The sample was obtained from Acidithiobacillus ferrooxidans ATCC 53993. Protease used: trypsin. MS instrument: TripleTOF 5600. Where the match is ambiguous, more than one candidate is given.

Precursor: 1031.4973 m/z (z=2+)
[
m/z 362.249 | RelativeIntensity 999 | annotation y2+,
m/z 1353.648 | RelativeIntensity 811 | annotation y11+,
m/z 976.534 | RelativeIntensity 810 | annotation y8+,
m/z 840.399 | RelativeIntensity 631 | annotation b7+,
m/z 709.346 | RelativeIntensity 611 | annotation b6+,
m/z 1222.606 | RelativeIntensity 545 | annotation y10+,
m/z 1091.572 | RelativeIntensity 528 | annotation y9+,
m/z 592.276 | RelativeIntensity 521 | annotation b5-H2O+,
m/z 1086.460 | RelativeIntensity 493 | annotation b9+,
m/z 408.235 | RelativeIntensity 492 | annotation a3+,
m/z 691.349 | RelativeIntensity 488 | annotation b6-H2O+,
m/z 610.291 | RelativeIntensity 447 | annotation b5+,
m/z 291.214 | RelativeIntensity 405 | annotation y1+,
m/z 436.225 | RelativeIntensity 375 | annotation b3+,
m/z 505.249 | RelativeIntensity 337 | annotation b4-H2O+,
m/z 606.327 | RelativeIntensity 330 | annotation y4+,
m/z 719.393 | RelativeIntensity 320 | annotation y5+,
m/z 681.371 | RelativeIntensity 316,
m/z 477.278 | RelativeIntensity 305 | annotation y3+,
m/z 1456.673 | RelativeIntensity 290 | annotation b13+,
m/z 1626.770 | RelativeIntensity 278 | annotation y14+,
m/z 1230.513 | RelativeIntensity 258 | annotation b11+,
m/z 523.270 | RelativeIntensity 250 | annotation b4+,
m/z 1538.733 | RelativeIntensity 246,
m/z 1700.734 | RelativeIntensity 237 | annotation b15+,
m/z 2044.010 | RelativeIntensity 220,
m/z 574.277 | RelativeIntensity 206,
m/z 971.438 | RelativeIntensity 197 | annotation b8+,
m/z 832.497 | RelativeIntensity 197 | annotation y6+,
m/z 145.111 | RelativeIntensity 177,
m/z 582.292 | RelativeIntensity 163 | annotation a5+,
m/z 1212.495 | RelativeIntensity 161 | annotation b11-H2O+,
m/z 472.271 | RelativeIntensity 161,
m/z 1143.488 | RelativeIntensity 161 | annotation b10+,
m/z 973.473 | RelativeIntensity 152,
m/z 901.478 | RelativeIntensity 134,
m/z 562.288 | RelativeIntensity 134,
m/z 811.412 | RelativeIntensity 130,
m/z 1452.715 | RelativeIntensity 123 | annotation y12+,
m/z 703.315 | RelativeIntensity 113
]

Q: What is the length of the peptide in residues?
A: 17 residues long.

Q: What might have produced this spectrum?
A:
- (itraq4)-SGFSSVMMDGSLLEDAK(itraq4) (prob. 0.99)

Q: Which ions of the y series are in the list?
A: y1, y2, y3, y4, y5, y6, y8, y9, y10, y11, y12 and y14.